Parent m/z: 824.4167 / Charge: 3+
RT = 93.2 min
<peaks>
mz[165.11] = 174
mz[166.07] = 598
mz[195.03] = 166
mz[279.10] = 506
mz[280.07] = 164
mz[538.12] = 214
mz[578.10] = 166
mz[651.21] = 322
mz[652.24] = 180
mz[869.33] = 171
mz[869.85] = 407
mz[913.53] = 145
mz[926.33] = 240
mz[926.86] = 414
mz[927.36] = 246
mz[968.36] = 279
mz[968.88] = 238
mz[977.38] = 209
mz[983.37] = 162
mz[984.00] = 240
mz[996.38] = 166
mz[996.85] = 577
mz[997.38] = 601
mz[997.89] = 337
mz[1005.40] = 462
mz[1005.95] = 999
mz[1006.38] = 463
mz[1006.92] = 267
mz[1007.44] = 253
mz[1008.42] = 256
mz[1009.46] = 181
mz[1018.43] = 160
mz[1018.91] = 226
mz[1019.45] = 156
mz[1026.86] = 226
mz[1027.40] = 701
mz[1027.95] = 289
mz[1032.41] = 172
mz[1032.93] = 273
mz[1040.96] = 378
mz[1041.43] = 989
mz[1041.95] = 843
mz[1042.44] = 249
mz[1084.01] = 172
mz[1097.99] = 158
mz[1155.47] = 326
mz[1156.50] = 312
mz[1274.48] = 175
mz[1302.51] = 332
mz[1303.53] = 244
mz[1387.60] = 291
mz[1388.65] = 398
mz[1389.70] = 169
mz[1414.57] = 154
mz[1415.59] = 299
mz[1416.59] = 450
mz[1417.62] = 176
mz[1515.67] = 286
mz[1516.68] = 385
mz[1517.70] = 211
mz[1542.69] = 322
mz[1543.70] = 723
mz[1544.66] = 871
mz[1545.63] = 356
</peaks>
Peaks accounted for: 166.07 is y1 +F, 279.10 is y2 +L, 578.10 is b9^2+, 651.21 is b10^2+ +F, 1414.57 is b11 +I, 1542.69 is b12 +Q, 869.33 is b14^2+ +HG, 926.33 is b15^2+ +N, 1005.40 is b17^2+ +TG, 1040.96 is b18^2+ +A, 996.38 is b17-NH3^2+ or b17-H2O^2+
Ranked matches:
1. FC[Carbamidomethyl]ADRPFLFFIQHGNTGAILF (prob. 99%)
Formula: C118H167N29O28S
Error: +1.1 ppm
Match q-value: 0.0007
Observed mass: 2470.228 Da
Peptide ends: one end was not made by the enzyme

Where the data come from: Protease for the digest: trypsin. Spectra were acquired by HCD fragmentation. Low-resolution MS/MS; allow 0.5 m/z on fragment masses.